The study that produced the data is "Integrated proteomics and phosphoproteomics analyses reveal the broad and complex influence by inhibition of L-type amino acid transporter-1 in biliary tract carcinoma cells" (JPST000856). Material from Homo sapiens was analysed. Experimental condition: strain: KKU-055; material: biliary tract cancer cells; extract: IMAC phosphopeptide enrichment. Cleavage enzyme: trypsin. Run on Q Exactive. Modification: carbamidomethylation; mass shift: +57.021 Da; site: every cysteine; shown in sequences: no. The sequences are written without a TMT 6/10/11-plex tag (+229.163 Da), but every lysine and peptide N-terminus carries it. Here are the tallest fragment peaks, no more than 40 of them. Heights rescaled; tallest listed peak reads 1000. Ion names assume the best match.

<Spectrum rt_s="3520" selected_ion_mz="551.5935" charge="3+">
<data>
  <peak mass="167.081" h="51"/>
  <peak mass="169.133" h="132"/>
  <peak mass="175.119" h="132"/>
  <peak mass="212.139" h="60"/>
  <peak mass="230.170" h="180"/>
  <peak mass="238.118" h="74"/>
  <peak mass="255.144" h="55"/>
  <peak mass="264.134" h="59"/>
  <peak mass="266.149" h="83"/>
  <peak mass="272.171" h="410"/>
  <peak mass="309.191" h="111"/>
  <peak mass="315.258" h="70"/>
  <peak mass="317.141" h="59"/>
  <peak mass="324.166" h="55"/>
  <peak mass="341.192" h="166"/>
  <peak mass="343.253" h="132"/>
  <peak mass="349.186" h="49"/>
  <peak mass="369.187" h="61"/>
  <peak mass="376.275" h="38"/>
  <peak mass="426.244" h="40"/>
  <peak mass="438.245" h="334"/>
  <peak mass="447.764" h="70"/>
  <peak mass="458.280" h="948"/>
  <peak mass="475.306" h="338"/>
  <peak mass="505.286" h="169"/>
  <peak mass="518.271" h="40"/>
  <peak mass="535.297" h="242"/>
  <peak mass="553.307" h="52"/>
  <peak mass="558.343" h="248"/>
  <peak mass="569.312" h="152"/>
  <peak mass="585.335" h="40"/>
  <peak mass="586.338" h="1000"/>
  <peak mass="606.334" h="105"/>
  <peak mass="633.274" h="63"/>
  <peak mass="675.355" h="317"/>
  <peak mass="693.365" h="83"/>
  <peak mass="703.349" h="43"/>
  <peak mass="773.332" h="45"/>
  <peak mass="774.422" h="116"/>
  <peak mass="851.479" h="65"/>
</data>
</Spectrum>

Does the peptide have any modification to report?
Yes: phosphorylation on S6 and phosphorylation on S10.

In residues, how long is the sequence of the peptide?
Peptide length = 12 residues.

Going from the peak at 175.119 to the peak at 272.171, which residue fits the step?
That is a gap of 97.052, so it matches proline (P) (residue mass 97.053).

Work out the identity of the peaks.
175.12 y1
230.17 cleaved tag
255.14 y2-NH3
266.15 internal APP
272.17 y2
315.26 a1
317.14 y5^2+
341.19 y3-H3PO4
343.25 b1
438.25 y4-H3PO4
458.28 b2
535.30 y5-H3PO4
558.34 a3
569.31 b3-NH3
586.34 b3
606.33 y6-H3PO4
633.27 y5
773.33 y7-H3PO4
851.48 b6-H3PO4

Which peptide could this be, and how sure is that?
  LDQPVS[Phospho]APPS[Phospho]PR (0.99)

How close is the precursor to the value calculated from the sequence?
The calculated m/z is 551.5931, so the error is +0.7 ppm.

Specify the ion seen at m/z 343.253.
That's b1 at m/z 343.253, in other words the first residue (L), charge 1+.